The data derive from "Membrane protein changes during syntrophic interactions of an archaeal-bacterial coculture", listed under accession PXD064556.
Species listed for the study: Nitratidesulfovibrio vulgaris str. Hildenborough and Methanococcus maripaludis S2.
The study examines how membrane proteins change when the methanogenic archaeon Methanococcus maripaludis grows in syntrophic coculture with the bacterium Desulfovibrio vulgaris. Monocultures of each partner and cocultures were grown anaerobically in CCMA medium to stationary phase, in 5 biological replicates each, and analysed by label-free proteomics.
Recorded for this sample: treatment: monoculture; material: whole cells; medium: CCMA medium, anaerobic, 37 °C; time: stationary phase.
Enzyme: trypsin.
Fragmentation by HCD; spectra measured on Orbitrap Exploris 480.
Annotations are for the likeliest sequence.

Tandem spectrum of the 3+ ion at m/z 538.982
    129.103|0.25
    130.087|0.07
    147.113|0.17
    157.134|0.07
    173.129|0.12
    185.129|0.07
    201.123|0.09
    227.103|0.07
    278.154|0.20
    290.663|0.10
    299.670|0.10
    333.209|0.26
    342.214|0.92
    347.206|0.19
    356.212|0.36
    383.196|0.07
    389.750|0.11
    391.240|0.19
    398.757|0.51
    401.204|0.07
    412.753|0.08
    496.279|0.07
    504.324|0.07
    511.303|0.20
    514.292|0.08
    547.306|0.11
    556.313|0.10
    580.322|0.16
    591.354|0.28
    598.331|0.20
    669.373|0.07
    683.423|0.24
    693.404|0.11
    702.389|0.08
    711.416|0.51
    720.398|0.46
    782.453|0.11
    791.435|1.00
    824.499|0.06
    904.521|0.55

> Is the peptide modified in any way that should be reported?
No modifications to list.

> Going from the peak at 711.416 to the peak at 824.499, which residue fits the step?
Peak-to-peak difference 113.083; matches leucine or isoleucine (L/I), residue mass 113.084.

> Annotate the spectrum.
129.103 -> y1-H2O; 130.087 -> y1-NH3; 147.113 -> y1; 157.134 -> int LA-CO; 173.129 -> int SI-CO; 185.129 -> int LA; 201.123 -> int SI; 227.103 -> int PE; 278.154 -> y2; 290.663 -> b5-H2O^2+; 299.670 -> b5^2+; 347.206 -> b6-H2O^2+; 356.212 -> b6^2+; 391.240 -> y3; 401.204 -> int LAES; 412.753 -> b7^2+; 504.324 -> y4; 511.303 -> b4; 547.306 -> b10-H2O^2+; 556.313 -> b10^2+; 580.322 -> b5-H2O; 591.354 -> y5; 598.331 -> b5; 683.423 -> a6; 693.404 -> b6-H2O; 702.389 -> y6-H2O; 711.416 -> b6; 720.398 -> y6; 791.435 -> y7; 824.499 -> b7; 904.521 -> y8

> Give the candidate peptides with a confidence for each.
RKPESILAESILMK (fairly confident); RKPESILAESIIMK (doubtful)
The sequence fits with Ile and with Leu.

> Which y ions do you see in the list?
y1, y2, y3, y4, y5, y6, y7 and y8.

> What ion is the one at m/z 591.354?
Ion: y5. m/z: 591.354. Corresponds to the last 5 residues (SILMK), charge 1+.